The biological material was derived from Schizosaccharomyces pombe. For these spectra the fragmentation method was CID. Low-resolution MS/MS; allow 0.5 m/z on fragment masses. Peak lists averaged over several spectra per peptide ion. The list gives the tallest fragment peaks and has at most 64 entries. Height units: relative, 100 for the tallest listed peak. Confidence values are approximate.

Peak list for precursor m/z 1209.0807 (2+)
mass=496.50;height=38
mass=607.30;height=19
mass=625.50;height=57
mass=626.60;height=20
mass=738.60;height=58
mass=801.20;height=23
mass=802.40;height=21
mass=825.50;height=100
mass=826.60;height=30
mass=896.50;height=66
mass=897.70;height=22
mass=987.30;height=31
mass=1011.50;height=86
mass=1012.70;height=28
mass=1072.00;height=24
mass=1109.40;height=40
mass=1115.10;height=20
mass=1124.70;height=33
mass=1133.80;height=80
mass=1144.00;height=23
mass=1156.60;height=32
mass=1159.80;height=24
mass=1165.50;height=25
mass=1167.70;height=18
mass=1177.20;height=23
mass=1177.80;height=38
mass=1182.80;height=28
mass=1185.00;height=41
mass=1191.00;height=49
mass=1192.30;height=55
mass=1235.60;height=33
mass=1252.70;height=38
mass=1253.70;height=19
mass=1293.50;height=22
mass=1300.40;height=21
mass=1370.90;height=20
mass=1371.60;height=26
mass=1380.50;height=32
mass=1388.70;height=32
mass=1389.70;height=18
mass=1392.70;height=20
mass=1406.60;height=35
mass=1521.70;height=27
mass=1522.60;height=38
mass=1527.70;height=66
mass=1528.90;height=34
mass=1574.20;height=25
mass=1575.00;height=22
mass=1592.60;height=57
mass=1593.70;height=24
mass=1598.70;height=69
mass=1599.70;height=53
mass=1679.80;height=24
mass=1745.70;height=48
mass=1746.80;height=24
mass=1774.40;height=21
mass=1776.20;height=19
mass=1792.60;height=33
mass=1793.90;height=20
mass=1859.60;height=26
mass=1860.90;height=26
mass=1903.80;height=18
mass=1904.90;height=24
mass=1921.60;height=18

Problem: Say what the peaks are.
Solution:
ion	m/z
y4	496.50
y5 +E	625.50
y6 +I	738.60
y7 +S	825.50
y8 +A	896.50
y9 +D	1011.50
y10 +L	1124.70
y11 +Q	1252.70
y12 +Q	1380.50
y13 +M(ox)	1527.70
y14 +A	1598.70
y15 +F	1745.70
y17(2+) +LN	987.30
y19(2+) +ED	1109.40
b10	1165.50
b11 +Q	1293.50
b12 +L	1406.60
b13 +D	1521.70
b14 +A	1592.60
b15 +S	1679.80
b16 +I	1792.60
y5-18	607.30
b7-18	801.20
b12-18	1388.70
b17-18	1903.80
b17-17	1904.90
y5 13C	626.60
y7 13C	826.60
y11 13C	1253.70
b14 13C	1593.70
y14 13C	1599.70
y15 13C	1746.80

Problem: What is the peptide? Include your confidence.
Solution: TVEDLNFAM(ox)QQLDASIETFTK
ID confidence: 0.99

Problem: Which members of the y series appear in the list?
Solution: y4, y5, y6, y7, y8, y9, y10, y11, y12, y13, y14, y15, y17 and y19.

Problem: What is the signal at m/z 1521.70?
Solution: The signal at m/z 1521.70 is annotated b13: the first 13 residues (TVEDLNFAMQQLD), charge 1+.